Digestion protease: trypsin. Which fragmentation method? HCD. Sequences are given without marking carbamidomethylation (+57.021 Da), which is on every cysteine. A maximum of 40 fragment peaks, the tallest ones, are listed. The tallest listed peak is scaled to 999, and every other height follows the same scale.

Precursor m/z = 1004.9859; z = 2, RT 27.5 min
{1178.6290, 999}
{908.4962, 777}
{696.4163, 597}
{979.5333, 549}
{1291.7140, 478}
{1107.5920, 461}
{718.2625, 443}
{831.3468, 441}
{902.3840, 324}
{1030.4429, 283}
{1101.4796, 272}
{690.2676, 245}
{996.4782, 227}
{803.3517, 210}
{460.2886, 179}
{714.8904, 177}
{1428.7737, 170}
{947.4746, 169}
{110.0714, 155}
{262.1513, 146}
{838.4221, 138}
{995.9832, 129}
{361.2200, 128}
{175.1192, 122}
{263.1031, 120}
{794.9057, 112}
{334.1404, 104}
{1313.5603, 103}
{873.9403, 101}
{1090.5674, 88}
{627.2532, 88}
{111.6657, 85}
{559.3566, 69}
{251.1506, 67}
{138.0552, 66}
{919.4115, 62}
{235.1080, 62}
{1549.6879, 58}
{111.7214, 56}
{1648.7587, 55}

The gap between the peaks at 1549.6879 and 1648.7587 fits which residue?
Measured gap 99.0708 versus residue mass 99.0684: a match to valine (V).

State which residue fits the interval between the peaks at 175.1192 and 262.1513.
The interval measures 87.0321 and matches serine (S), residue mass 87.0320.

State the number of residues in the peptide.
18 residues.

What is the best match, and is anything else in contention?
* DFASCHLAQAPN(deam)HVVVSR [0.99]

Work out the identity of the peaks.
175.1192	y1 +R
262.1513	y2 +S
361.2200	y3 +V
460.2886	y4 +V
559.3566	y5 +V
696.4163	y6 +H
908.4962	y8 +PN(deam)
979.5333	y9 +A
1107.5920	y10 +Q
1178.6290	y11 +A
1291.7140	y12 +L
1428.7737	y13 +H
714.8904	y13^2
794.9057	y14^2 +C
838.4221	y15^2 +S
873.9403	y16^2 +A
947.4746	y17^2 +F
263.1031	b2 +DF
334.1404	b3 +A
718.2625	b6 +SCH
831.3468	b7 +L
902.3840	b8 +A
1030.4429	b9 +Q
1101.4796	b10 +A
1313.5603	b12 +PN(deam)
1549.6879	b14 +HV
1648.7587	b15 +V
1090.5674	y10-17
235.1080	a2
690.2676	a6
803.3517	a7
995.9832	precursor-18^2
996.4782	precursor-17^2
251.1506	int HL
110.0714	immonium H